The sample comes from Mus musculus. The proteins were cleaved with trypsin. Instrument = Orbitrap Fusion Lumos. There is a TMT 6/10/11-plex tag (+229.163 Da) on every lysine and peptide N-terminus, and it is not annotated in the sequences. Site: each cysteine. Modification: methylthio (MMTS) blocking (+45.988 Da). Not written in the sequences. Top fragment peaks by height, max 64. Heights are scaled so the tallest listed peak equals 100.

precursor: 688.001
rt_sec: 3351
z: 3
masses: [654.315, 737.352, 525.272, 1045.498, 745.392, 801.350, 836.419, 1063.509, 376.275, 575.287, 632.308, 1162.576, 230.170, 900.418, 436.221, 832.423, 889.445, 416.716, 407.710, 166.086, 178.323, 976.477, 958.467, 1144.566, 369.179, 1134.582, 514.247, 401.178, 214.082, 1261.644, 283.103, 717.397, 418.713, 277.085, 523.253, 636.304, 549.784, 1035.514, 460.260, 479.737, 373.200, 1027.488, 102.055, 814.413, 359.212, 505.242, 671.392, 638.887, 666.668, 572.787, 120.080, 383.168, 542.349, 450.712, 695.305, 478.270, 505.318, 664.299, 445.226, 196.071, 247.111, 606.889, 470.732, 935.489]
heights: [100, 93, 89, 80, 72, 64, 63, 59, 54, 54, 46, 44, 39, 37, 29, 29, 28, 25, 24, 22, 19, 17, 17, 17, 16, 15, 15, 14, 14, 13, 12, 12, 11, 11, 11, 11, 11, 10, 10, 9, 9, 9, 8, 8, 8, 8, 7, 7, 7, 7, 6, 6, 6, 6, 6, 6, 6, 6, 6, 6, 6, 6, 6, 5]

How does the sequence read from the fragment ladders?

Neutral precursor mass: 2060.981 Da, from m/z 688.001 at charge 3+.

y series, reading in from the C-terminus, initial value water plus a proton (19.018):
y1 376.275: +357.257 = K(+229.16)
y2 525.272: +148.997 = C(+45.99)
y3 654.315: +129.043 = E
y4 801.350: +147.035 = M(+15.99)
y5 900.418: +99.068 = V
From: last y ion; to: whole peptide (MH+); difference: 1161.57 = residues left unassigned

b ladder (N-terminus first), start = proton (1.007):
b1 359.212: +358.205 = E with the terminal +229.16
b2 460.260: +101.048 = T
b3 575.287: +115.027 = perhaps D
b4 632.308: +57.021 = G
b5 745.392: +113.084 = L/I
b6 832.423: +87.031 = S
b7 889.445: +57.022 = G
b8 976.477: +87.032 = S
b9 1063.509: +87.032 = S
b10 1162.576: +99.067 = V
b11 1261.644: +99.068 = V

That gives ET{115.027}GLSGSSVVM(+15.99)ECK; these steps do not settle the rest. L stands for leucine or isoleucine, which have the same mass.

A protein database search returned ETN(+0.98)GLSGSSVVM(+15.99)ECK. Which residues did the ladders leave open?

115.027 Da is N(+0.98), whose residues add up to 115.027.
The peptide's calculated mass is 2060.983 Da.

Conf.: high, 99%
Ion assignments: {"102.06": "imm E", "230.17": "cleaved tag", "247.11": "internal VM(+15.99)", "277.09": "internal M(+15.99)E", "359.21": "b1", "369.18": "y4-CH4SO(2+)", "376.28": "y1", "401.18": "y4(2+)", "418.71": "y5-CH4SO(2+)", "450.71": "y5(2+)", "460.26": "b2", "525.27": "y2", "575.29": "b3", "632.31": "b4", "636.30": "y3-H2O", "654.32": "y3", "666.67": "p-CH4SO(3+)", "717.40": "a5", "737.35": "y4-CH4SO", "745.39": "b5", "801.35": "y4", "814.41": "b6-H2O", "832.42": "b6", "836.42": "y5-CH4SO", "889.45": "b7", "900.42": "y5", "935.49": "y6-CH4SO", "958.47": "b8-H2O", "976.48": "b8", "1035.51": "a9", "1045.50": "b9-H2O", "1063.51": "b9", "1134.58": "a10", "1144.57": "b10-H2O", "1162.58": "b10", "1261.64": "b11"}